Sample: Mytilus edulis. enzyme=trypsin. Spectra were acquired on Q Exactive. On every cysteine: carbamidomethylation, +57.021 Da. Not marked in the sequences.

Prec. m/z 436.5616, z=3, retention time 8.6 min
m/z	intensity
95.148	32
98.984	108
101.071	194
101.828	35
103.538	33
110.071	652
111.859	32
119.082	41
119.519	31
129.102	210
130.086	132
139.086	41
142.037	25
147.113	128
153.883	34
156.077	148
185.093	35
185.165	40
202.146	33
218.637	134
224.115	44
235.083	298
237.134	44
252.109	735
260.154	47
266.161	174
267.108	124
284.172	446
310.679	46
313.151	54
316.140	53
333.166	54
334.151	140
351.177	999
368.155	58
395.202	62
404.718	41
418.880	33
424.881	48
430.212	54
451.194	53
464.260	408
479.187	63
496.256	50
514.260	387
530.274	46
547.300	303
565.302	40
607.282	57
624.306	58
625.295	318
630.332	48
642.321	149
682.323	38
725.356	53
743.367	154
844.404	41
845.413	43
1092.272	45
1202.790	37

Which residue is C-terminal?
K, lysine.

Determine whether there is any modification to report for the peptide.
No.

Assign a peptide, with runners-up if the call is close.
NHVITTQTEHK
Conf.: 99%

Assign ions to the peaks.
b3 = 351.18 | b2 = 252.11 | imm H = 110.07 | y2 = 284.17 | b4 = 464.26 | y4 = 514.26 | y5-NH3 = 625.30 | b5-H2O = 547.30 | b2-NH3 = 235.08 | y1-H2O = 129.10 | imm Q = 101.07 | y2-H2O = 266.16 | y6 = 743.37 | y5 = 642.32 | b3-NH3 = 334.15 | y1-NH3 = 130.09 | y1 = 147.11 | int(EH) = 267.11 | y3-H2O = 395.20 | y5-H2O = 624.31 | int(TEH) = 368.16 | y5-NH3(2+) = 313.15 | b3-H2O = 333.17 | y6-H2O = 725.36 | y4-H2O = 496.26 | a2 = 224.12 | int(HV) = 237.13 | b5 = 565.30

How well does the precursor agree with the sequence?
Theoretical m/z = 436.5616, thus error = 0.0 ppm.

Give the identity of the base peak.
m/z 351.177 is assigned as b3, that is, the first 3 residues (NHV), charge 1+.